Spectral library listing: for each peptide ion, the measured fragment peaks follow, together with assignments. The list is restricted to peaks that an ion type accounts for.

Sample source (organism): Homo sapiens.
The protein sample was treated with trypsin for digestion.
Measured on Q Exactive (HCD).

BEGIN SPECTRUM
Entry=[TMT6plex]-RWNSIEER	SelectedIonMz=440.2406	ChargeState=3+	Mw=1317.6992
# mass	relative abundance	assignment
158.092	0.201	y1-NH3+
159.091	0.159	immonium W
173.128	0.035	SI-CO internal
175.119	1.000	y1+
201.124	0.100	SI internal
230.170	0.397	tag ion
287.135	0.084	y2-NH3+
304.161	0.472	y2+
343.700	0.035	b3++
378.211	0.079	b4-H2O++
387.216	0.195	b4++
415.194	0.075	y3-H2O+
433.204	0.376	y3+
443.758	0.075	b5++
508.280	0.180	b6++
546.288	0.113	y4+
555.323	0.107	b2-NH3+
633.322	0.134	y5+
669.369	0.122	b3-NH3+
747.361	0.065	y6+
756.397	0.105	b4-NH3+
933.440	0.060	y7+
END SPECTRUM
P(correct): 99%

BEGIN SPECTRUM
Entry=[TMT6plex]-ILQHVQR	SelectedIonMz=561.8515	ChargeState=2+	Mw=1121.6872
# mass	relative abundance	assignment
158.092	0.100	y1-NH3+
175.119	0.527	y1+
209.140	0.038	HV-CO internal
228.134	0.043	VQ internal
230.170	1.000	tag ion
237.135	0.040	HV internal
286.151	0.130	y2-NH3+
303.177	0.044	y2+
315.259	0.273	a1+
343.254	0.380	b1+
361.231	0.347	b4++
365.194	0.032	QHV internal
379.208	0.054	LQH internal
402.246	0.044	y3+
410.766	0.045	b5++
456.339	0.228	b2+
522.279	0.044	y4-NH3+
539.305	0.118	y4+
553.337	0.100	parent-NH3++
556.404	0.034	a3+
584.396	0.623	b3+
667.364	0.079	y5+
693.460	0.115	a4+
721.455	0.327	b4+
780.448	0.297	y6+
820.525	0.113	b5+
948.581	0.105	b6+
END SPECTRUM
P(correct): 99%